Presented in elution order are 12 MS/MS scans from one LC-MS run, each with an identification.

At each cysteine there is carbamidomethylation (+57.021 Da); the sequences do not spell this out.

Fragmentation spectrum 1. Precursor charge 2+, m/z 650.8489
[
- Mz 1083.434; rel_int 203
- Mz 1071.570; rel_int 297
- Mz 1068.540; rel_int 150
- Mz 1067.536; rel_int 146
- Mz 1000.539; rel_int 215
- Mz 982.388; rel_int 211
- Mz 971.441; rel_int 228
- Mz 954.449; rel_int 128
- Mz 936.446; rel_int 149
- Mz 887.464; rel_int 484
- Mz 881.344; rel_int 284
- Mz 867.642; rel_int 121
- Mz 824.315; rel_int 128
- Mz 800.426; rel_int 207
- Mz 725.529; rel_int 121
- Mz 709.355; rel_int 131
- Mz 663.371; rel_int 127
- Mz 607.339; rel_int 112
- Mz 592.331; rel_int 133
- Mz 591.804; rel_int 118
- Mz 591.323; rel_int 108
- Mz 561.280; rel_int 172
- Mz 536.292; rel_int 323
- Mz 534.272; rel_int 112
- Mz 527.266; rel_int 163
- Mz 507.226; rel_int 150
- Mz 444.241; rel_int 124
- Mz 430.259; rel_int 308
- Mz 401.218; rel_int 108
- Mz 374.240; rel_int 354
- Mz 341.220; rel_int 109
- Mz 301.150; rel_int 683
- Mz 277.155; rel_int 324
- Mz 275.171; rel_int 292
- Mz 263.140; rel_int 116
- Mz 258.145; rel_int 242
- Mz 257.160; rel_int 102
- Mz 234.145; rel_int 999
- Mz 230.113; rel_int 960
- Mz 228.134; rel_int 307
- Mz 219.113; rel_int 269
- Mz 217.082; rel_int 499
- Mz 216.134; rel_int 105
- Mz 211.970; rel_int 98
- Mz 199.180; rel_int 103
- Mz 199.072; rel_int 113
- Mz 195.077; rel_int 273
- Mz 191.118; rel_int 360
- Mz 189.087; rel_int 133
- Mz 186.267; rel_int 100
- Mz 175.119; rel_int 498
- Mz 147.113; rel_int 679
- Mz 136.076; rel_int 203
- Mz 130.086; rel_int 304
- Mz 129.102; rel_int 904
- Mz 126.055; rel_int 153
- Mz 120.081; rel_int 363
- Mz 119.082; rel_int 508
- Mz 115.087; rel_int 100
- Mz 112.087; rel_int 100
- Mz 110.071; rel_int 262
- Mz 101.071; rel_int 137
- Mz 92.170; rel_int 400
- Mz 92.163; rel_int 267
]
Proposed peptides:
1) TQALSHASSAISK	confident
Protein match: Homer protein homolog 1 (Homer1, Q9Z2Y3) | Organism: Mus musculus
Annotation:
ion	m/z
imm Q	101.071
imm H	110.071
y1-H2O	129.102
y1-NH3	130.086
y1	147.113
y2-H2O	216.134
b2	230.113
y2	234.145
b3	301.150
y9²⁺	444.241
b11²⁺	534.272
y11²⁺	536.292
y12-H2O²⁺	591.323
y12-NH3²⁺	591.804
y6	592.331
y7	663.371
b7	709.355
y8	800.426
y9	887.464
b10-H2O	936.446
b10	954.449
y10	1000.539
b11	1067.536
b11 13C	1068.540
y11	1071.570

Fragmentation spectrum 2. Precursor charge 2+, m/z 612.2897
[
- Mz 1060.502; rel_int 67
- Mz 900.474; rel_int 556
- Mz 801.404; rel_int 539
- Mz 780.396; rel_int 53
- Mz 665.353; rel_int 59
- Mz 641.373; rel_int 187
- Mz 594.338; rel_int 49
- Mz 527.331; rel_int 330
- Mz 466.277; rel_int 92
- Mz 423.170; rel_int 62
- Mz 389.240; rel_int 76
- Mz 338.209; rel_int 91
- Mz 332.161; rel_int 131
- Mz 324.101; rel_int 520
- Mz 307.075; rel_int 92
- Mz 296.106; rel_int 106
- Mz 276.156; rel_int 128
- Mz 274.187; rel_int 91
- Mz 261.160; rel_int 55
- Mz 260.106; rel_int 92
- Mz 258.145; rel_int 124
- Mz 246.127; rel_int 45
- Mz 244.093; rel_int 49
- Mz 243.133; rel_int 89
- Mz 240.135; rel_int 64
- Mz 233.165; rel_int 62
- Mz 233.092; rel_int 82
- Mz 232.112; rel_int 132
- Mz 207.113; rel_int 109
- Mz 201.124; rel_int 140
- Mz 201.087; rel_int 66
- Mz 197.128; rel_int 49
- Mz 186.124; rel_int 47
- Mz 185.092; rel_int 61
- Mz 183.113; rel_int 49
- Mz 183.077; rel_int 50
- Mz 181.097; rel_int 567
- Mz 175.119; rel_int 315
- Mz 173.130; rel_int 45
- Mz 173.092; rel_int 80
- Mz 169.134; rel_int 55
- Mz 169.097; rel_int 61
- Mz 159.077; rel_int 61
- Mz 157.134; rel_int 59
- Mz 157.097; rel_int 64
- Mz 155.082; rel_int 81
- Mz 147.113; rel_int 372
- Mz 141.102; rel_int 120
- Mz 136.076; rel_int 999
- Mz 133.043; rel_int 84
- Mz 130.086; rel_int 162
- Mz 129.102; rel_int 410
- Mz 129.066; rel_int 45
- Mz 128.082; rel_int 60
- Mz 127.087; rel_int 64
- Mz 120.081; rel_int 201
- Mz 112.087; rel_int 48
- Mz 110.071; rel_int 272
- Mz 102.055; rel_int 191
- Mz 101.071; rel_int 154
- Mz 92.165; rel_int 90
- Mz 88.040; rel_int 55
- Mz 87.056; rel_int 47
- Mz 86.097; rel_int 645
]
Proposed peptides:
1) YCVCNPGVVR	confident
Protein match: IQ motif and SEC7 domain-containing protein 1 (Iqsec1, Q8R0S2) | Organism: Mus musculus
Annotation:
ion	m/z
imm N	87.056
imm R-NH3	112.087
imm C(cam)	133.043
imm Y	136.076
y1	175.119
y2	274.187
a2	296.106
b2	324.101
b3	423.170
y5	527.331
y6	641.373
y7	801.404
y8	900.474
y9	1060.502

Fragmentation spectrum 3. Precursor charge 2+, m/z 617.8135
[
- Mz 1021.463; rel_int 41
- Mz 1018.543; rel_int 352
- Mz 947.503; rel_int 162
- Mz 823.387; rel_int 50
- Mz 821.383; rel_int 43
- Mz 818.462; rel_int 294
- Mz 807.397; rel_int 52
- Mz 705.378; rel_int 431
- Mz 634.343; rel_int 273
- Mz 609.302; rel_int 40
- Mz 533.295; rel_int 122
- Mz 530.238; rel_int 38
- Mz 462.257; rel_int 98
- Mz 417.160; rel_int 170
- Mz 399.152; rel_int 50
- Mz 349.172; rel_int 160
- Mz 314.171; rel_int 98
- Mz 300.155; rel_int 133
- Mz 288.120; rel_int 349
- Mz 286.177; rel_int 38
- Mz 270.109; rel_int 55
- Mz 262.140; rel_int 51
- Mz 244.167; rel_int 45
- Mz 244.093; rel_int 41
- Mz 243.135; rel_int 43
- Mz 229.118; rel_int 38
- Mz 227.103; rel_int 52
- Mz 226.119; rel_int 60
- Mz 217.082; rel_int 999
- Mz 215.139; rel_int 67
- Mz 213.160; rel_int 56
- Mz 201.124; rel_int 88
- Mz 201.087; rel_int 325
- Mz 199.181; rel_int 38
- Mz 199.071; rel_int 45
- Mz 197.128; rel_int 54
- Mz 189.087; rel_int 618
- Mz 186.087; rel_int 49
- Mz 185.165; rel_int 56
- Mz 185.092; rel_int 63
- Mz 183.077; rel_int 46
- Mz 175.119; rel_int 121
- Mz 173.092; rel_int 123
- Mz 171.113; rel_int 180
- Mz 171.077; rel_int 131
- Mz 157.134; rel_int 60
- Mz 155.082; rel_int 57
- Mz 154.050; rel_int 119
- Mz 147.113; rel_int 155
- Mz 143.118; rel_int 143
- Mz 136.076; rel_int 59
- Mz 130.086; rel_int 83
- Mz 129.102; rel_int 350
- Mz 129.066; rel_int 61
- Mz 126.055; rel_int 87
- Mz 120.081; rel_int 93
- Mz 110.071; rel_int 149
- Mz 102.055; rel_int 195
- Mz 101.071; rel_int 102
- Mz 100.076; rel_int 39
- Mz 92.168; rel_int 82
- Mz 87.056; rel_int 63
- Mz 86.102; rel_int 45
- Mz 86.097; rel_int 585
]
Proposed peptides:
1) SEAELATALSDK	confident
Protein match: Lamin-B2 (Lmnb2, P21619) | Organism: Mus musculus
Annotation:
ion	m/z
imm L/I	86.097
imm E	102.055
y1-H2O	129.102
y1-NH3	130.086
y1	147.113
internal-AT-H2O	155.082
internal-AT	173.092
internal-EA-H2O	183.077
a2	189.087
b2-H2O	199.071
internal-EA	201.087
internal-LS	201.124
internal-EL-CO	215.139
b2	217.082
internal-EL	243.135
y2	262.140
b3-H2O	270.109
internal-LAT	286.177
b3	288.120
internal-AEL	314.171
y3	349.172
b4-H2O	399.152
b4	417.160
y4	462.257
y5	533.295
p-NH3²⁺	609.302
y6	634.343
y7	705.378
y8	818.462
y9	947.503
y10	1018.543

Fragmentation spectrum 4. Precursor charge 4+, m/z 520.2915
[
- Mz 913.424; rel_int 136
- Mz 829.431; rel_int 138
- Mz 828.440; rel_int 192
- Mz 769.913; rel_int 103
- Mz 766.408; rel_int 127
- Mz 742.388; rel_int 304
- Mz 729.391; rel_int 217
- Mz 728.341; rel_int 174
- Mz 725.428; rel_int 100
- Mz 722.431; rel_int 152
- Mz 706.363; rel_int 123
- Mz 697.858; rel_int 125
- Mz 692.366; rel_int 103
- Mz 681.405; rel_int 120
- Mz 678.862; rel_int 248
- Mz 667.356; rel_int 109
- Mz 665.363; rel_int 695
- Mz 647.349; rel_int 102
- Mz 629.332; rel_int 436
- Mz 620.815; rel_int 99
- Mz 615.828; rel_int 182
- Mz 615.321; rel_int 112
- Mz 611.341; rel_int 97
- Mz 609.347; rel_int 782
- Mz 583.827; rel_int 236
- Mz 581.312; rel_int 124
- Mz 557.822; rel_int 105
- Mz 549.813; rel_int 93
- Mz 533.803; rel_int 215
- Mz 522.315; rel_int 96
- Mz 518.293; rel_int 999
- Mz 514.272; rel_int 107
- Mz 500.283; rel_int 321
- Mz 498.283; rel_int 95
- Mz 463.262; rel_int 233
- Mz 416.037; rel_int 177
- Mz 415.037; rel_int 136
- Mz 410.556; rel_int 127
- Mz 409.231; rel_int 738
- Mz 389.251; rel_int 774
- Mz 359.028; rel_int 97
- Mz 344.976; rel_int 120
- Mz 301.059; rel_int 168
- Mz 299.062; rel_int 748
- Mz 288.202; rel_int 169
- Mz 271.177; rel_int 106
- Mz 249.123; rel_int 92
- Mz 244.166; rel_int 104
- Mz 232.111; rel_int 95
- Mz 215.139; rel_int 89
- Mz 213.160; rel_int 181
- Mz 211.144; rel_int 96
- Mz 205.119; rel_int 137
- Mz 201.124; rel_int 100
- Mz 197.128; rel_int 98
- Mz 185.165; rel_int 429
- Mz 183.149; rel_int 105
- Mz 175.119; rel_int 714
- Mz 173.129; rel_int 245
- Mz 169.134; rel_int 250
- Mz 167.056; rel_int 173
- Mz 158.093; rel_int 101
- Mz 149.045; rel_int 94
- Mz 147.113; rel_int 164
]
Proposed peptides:
1) KPIGSLHHGLGCVLSLPHR	fairly confident
Protein match: IQ motif and SEC7 domain-containing protein 1 (Iqsec1, Q8R0S2) | Organism: Mus musculus
Annotation:
ion	m/z
y1-NH3	158.093
y1	175.119
y3²⁺	205.119
y3	409.231
y4	522.315
y5	609.347
b12-NH3²⁺	620.815
b12²⁺	629.332
b13²⁺	678.862
y6	722.431
b15-H2O²⁺	769.913
Probably mixed in: IMRPDDANVAGNVHGGTILK (4+, m/z 520.28): y1 147.113, b4 498.283, y7 725.428, b6 728.341, b8 913.424

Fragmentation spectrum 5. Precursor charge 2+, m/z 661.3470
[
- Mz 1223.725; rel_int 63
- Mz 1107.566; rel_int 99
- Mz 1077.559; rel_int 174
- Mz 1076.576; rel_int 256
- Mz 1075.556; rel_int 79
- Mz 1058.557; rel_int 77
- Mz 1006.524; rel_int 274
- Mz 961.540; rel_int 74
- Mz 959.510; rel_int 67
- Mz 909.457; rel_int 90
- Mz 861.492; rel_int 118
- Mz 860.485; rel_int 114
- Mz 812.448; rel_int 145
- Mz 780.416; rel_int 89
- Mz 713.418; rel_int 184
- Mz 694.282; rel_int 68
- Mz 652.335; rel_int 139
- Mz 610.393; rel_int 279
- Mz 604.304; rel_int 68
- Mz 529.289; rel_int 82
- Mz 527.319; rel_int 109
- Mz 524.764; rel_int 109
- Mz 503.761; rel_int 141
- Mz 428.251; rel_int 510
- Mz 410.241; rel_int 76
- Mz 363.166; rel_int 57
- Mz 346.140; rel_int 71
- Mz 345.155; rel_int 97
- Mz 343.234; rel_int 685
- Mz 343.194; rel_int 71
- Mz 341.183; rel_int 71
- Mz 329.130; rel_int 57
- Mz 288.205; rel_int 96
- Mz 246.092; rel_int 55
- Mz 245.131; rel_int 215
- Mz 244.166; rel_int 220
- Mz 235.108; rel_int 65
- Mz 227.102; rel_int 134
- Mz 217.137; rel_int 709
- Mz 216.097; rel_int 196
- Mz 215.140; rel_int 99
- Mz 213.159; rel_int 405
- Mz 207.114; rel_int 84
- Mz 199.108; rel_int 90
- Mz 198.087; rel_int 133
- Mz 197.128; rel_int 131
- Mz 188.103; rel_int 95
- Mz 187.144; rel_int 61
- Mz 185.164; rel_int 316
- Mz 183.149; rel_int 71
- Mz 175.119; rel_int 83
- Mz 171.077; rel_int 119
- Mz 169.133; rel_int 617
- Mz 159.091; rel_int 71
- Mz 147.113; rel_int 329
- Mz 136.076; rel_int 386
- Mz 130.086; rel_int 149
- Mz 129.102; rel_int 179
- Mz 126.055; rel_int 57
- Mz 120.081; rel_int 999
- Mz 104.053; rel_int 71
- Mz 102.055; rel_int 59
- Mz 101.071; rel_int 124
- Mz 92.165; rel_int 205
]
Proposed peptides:
1) QSFFSDPAVPVK	confident
Protein match: Gamma-aminobutyric acid type B receptor subunit 1 (Gabbr1, Q9WV18) | Organism: Mus musculus
Annotation:
ion	m/z
a1	101.071
imm F	120.081
y1-H2O	129.102
y1-NH3	130.086
y1	147.113
a2	188.103
b2-H2O	198.087
b2	216.097
y3	343.234
b3-H2O	345.155
b3-NH3	346.140
b3	363.166
y6	610.393
p-H2O²⁺	652.335
b6-H2O	694.282
y8	812.448
y9	959.510
Probably mixed in: IMNTFSVVPSPK (2+, m/z 660.36): y2 244.166, b2 245.131, y4 428.251, y5 527.319, y7 713.418, y8 860.485, y9 961.540

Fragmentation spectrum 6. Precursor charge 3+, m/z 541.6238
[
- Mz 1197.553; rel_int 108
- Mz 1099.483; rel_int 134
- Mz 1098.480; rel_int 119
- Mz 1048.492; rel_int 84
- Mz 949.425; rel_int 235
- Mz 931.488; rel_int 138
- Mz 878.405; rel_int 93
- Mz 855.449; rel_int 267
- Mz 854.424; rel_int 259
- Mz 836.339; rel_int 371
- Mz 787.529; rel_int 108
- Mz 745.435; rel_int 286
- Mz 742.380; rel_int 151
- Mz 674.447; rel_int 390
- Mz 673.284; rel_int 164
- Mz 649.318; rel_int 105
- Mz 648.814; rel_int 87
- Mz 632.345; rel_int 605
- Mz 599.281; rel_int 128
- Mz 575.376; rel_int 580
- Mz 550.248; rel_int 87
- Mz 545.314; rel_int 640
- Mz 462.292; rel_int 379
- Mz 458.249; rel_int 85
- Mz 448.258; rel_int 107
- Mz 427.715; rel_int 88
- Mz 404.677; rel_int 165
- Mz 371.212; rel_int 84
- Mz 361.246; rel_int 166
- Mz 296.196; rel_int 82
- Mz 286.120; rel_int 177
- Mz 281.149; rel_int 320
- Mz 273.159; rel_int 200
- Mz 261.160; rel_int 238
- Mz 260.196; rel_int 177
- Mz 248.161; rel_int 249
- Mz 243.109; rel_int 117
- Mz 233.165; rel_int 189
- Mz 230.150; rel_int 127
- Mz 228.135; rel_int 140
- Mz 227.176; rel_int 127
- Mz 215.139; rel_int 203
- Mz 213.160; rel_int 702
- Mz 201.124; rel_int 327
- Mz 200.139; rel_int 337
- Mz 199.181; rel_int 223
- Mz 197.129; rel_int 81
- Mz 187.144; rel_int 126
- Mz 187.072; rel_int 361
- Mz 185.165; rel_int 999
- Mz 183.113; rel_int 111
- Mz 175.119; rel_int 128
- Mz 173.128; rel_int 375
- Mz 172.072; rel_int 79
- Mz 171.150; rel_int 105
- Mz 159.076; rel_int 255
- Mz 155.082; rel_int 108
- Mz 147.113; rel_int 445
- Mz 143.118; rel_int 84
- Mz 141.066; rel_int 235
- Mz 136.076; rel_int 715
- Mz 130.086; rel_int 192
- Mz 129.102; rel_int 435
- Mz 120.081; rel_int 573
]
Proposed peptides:
1) ADNDKEYLVLTLTK	confident
Protein match: Phosphatidylinositol 3,4,5-trisphosphate 3-phosphatase and dual-specificity protein phosphatase PTEN (Pten, O08586) | Organism: Mus musculus
Annotation:
ion	m/z
y1-H2O	129.102
y1-NH3	130.086
imm Y	136.076
y1	147.113
a2	159.076
b2	187.072
y2-H2O	230.150
y2	248.161
y3	361.246
y4	462.292
y5	575.376
b6	673.284
y6	674.447
y7	787.529
b7	836.339
b8	949.425
b9	1048.492

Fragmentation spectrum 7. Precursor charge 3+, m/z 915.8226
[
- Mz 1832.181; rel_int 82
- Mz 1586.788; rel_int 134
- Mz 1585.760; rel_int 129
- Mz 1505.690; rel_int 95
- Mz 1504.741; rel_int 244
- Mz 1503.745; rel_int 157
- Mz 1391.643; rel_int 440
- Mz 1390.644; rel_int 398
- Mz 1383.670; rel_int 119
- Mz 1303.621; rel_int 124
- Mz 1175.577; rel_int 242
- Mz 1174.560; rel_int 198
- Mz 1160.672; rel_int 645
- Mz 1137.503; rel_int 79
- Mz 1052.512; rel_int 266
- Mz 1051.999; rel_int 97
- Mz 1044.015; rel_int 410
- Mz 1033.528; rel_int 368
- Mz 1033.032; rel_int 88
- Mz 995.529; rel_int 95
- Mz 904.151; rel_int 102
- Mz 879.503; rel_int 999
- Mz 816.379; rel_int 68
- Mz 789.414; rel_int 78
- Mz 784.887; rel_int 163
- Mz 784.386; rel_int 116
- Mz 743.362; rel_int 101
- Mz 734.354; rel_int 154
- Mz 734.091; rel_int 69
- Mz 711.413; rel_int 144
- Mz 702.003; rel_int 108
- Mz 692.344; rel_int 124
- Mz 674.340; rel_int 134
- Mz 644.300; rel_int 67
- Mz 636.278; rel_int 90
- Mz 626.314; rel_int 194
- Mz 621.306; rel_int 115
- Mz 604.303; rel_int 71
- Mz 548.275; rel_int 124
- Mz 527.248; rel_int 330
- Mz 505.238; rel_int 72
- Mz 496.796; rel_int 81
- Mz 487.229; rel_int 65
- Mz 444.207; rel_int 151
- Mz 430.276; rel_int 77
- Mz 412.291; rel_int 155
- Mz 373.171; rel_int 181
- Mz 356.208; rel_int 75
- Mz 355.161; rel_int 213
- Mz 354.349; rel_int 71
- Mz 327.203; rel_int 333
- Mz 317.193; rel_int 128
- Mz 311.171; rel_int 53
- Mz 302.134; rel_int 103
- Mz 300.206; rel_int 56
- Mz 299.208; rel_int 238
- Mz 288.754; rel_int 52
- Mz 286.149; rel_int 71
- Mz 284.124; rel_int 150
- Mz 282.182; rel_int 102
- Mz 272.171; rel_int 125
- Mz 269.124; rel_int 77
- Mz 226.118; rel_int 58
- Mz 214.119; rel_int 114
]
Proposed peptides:
1) ERPPTELSTTEAATTPALPAPTLQPR	fairly confident
Protein match: Muscarinic acetylcholine receptor M4 (Chrm4, P32211) | Organism: Mus musculus
Annotation:
ion	m/z
b2-NH3	269.124
y2	272.171
internal-PAL	282.182
internal-TEA-H2O	284.124
b2	286.149
internal-TEA	302.134
y6²⁺	356.208
internal-TEAA	373.171
y9²⁺	496.796
b11²⁺	621.306
b13²⁺	692.344
y6	711.413
b14-NH3²⁺	734.354
b15-H2O²⁺	784.386
b15-H2O²⁺ 13C	784.887
y8	879.503
y11	1160.672
b13	1383.670
b15	1585.760
Probably mixed in: GVGIISEGNETVEDIAAR (2+, m/z 915.47): b3 214.119, y3 317.193, b4 327.203, y4 430.276, y6 674.340, y11 1174.560, y13 1390.644

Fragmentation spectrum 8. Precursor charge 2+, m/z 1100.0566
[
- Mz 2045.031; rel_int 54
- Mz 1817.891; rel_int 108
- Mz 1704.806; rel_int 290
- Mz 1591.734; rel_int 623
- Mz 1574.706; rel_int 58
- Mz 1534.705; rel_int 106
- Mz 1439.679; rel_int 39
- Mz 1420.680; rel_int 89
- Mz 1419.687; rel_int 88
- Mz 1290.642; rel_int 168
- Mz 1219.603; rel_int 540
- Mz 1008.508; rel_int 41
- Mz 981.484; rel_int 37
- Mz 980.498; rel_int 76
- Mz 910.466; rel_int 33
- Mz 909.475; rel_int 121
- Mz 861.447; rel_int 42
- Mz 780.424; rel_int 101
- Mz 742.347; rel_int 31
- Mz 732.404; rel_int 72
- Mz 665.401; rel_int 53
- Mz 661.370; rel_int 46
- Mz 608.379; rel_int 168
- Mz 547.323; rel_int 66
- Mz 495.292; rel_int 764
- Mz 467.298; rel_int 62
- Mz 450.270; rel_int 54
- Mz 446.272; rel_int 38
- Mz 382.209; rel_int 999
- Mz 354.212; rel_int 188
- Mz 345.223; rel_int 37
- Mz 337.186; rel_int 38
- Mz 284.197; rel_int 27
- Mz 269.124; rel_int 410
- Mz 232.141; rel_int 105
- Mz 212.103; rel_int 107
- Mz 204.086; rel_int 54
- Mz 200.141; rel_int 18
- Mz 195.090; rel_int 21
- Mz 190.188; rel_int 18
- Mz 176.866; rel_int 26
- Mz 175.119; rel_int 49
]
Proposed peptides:
1) [Acetyl]-PGGLLLGEEAPDFEANTTIGR	fairly confident
Protein match: Peroxiredoxin-6 (Prdx6b, Q8BG37) | Organism: Mus musculus
Annotation:
ion	m/z
y1	175.119
y2	232.141
y3	345.223
y4	446.272
y5	547.323
y6	661.370
y7	732.404
y8	861.447
y9	1008.508
y13	1420.680

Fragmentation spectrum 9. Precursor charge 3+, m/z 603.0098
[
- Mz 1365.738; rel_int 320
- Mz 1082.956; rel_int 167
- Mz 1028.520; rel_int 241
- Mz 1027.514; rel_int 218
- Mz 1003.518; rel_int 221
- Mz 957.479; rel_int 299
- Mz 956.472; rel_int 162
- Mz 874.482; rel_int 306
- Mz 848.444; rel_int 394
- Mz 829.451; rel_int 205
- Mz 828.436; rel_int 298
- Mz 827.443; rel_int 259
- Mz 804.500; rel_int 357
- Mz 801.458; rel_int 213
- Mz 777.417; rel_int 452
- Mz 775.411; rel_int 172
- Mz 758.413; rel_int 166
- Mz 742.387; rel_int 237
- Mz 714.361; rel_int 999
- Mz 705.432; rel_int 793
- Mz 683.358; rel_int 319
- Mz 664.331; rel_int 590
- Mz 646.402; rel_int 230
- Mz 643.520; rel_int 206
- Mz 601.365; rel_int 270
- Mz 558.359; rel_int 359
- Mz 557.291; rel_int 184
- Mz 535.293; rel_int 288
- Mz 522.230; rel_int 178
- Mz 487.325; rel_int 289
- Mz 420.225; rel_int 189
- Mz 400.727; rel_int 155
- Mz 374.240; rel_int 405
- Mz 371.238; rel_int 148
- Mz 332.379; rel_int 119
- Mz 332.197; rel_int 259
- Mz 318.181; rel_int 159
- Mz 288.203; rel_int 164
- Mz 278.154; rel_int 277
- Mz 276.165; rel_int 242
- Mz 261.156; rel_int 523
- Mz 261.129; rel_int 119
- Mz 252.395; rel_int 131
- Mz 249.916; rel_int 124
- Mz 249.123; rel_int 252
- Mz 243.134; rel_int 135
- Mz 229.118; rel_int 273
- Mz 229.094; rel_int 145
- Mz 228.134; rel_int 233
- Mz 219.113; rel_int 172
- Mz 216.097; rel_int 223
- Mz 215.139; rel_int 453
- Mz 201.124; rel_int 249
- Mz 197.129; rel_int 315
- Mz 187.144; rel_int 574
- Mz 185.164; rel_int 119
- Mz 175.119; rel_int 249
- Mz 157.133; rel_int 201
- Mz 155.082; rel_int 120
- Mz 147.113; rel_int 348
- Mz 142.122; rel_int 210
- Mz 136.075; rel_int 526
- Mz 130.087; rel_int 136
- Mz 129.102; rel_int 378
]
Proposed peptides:
1) KYQILNNEVFAILNK	confident
Protein match: Cytoplasmic FMR1-interacting protein 2 (Cyfip2, Q5SQX6) | Organism: Mus musculus
Annotation:
ion	m/z
y1-H2O	129.102
y1-NH3	130.087
imm Y	136.075
y1	147.113
y2	261.156
internal-VFA	318.181
internal-FAI	332.197
y3	374.240
b3	420.225
y4	487.325
y5	558.359
b5	646.402
y6	705.432
y7	804.500
b7	874.482
b8	1003.518
Probably mixed in: TIRPMDIEAIEASVMK (3+, m/z 601.98): b2 215.139, y2 278.154, b3 371.238, y5 535.293, y6 664.331, b6 714.361, y7 777.417, b7 827.443

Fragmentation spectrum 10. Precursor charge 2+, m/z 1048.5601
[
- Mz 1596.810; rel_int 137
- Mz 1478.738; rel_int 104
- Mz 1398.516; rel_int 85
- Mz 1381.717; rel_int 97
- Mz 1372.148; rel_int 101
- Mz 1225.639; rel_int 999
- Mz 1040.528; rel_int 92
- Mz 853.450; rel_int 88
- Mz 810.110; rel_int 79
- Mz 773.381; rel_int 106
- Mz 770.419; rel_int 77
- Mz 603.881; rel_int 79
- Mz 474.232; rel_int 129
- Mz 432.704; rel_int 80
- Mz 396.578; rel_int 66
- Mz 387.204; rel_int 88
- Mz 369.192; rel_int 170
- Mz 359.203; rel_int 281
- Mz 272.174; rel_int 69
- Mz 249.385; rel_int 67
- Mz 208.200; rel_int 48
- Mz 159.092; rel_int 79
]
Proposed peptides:
1) ISWLTNGVPIEIALDDPSR	fairly confident
Protein match: Neuronal cell adhesion molecule (Nrcam, Q810U4) | Organism: Mus musculus
Annotation:
ion	m/z
imm W	159.092
y3	359.203
b3-H2O	369.192
b3	387.204
y4	474.232
y7	773.381
b8-H2O	853.450
y11	1225.639
y13	1381.717
y14-NH3	1478.738
y15	1596.810

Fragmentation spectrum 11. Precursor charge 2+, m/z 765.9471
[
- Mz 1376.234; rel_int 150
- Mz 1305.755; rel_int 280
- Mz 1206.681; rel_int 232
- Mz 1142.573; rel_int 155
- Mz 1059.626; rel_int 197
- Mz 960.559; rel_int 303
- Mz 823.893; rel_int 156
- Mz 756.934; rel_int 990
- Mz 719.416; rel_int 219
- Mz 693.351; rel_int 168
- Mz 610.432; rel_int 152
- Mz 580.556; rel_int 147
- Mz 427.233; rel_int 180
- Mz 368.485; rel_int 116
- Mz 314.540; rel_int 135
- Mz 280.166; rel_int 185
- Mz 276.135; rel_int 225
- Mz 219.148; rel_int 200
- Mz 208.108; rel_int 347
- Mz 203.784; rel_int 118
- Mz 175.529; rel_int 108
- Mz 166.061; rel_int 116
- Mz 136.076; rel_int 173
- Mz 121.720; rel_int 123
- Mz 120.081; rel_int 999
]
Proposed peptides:
1) QPVFVQLLQGVFR	fairly confident
Protein match: Inositol 1,4,5-trisphosphate-gated calcium channel ITPR1 (Itpr1, P11881) | Organism: Mus musculus
Annotation:
ion	m/z
imm F	120.081
b2-H2O	208.108
y6	719.416
p-H2O²⁺	756.934
y8	960.559
y9	1059.626
y11	1305.755

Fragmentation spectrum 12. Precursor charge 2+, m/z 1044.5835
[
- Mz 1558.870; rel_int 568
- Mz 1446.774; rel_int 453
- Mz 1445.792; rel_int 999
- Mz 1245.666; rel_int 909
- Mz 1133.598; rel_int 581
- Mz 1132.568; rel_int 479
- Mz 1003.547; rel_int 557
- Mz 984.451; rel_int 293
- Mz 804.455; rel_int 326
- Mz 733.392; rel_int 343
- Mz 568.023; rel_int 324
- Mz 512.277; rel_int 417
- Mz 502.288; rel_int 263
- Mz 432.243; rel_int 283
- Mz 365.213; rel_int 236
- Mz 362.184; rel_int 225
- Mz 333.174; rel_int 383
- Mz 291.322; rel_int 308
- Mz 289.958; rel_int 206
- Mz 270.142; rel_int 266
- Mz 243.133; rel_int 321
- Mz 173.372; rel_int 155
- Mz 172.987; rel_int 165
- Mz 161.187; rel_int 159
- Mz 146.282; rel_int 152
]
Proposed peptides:
1) LESTVLSILEAQASTLVGEK	fairly confident
Protein match: Protein piccolo (Pclo, Q9QYX7) | Organism: Mus musculus
Annotation:
ion	m/z
b2	243.133
y3	333.174
y4	432.243
b5-H2O	512.277
y8	804.455
y10	1003.547
y11	1132.568
y12	1245.666
y14	1445.792
y15	1558.870

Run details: Material from Mus musculus was analysed. Sample details: material: brain tryptic digest; dose: 100 ng peptide injected. Digestion was done with trypsin. Peptides were fragmented with HCD and the spectra were recorded on Q Exactive.